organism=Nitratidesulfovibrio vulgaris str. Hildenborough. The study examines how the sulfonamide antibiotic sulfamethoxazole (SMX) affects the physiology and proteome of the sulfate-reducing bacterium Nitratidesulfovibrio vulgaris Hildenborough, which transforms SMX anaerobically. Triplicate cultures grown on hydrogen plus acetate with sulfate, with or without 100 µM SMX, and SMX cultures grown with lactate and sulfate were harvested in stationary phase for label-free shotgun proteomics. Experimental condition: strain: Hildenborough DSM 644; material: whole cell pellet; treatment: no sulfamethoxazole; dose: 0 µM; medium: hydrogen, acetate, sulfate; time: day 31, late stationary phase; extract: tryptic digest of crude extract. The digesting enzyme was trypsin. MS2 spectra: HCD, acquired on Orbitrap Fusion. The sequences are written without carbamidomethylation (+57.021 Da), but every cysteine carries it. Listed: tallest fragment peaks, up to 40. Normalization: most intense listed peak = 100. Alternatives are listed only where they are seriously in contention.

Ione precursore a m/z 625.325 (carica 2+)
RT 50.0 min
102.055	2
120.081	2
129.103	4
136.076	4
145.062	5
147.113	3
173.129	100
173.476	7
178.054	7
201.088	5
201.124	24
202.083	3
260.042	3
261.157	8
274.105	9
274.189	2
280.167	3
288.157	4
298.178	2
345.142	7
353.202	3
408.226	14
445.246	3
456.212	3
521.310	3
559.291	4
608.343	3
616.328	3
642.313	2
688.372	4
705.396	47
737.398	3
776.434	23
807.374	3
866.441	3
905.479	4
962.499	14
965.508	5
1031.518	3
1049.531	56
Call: SISGEAPSIFNK
Posterior probability: 0.99
PTMs: none | Calculated monoisotopic mass: 1248.6350 Da | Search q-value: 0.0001 | Source protein: L-glutamate gamma-semialdehyde dehydrogenase (putA, Q725V6) | Organism: Nitratidesulfovibrio vulgaris | Observed mass: 1248.635 Da | Stretches of unproven order: S1-I2
Fragment matches: [(147.113, "y1+"), (261.157, "y2+"), (408.226, "y3+"), (521.310, "y4+"), (608.343, "y5+"), (705.396, "y6+"), (353.202, "y6++"), (776.434, "y7+"), (905.479, "y8+"), (962.499, "y9+"), (1049.531, "y10+"), (201.124, "b2+"), (288.157, "b3+"), (642.313, "b7+"), (129.103, "y1-H2O+"), (688.372, "y6-NH3+"), (1031.518, "y10-H2O+"), (456.212, "b5-H2O+"), (173.129, "a2+"), (616.328, "p-H2O++"), (145.062, "int. SG"), (201.088, "int. EA"), (274.105, "int. SGE"), (280.167, "int. PSI-H2O"), (298.178, "int. PSI"), (345.142, "int. SGEA"), (445.246, "int. PSIF"), (559.291, "int. PSIFN"), (102.055, "immonium E"), (120.081, "immonium F")]